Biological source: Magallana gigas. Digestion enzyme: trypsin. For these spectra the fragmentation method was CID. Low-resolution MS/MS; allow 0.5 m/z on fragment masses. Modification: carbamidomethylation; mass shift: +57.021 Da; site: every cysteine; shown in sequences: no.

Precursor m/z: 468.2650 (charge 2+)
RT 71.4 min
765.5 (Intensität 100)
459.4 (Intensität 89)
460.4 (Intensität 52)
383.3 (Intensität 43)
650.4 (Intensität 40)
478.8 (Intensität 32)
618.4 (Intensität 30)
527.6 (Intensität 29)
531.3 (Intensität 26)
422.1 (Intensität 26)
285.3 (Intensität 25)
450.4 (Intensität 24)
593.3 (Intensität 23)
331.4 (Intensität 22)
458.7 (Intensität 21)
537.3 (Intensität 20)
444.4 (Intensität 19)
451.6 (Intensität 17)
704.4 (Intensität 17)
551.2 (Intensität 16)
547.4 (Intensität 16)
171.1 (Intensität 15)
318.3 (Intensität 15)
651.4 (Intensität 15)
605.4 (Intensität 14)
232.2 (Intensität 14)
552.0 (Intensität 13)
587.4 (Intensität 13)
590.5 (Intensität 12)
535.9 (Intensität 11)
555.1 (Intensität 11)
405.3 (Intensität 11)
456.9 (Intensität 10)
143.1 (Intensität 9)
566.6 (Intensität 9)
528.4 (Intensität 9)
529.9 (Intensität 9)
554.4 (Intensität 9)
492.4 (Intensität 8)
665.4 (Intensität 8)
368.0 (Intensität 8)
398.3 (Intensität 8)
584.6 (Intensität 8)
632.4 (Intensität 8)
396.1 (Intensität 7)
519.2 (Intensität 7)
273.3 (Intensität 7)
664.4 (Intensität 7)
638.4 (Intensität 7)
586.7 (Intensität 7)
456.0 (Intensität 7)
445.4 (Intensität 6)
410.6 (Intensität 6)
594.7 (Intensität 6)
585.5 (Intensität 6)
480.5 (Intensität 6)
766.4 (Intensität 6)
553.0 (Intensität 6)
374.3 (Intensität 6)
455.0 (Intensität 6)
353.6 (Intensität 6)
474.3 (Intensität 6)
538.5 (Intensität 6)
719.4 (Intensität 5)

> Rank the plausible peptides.
AVFSSIVGR [fairly confident, 90%]

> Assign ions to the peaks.
143.1 = a2, 171.1 = b2, 232.2 = y2, 318.3 = b3, 331.4 = y3, 383.3 = y7^2+, 405.3 = b4, 444.4 = y4, 445.4 = y4 isotope, 459.4 = prec-H2O^2+, 474.3 = b5-H2O, 492.4 = b5, 531.3 = y5, 587.4 = b6-H2O, 605.4 = b6, 618.4 = y6, 704.4 = b7, 765.5 = y7, 766.4 = y7 isotope

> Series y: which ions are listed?
y2, y3, y4, y5, y6 and y7.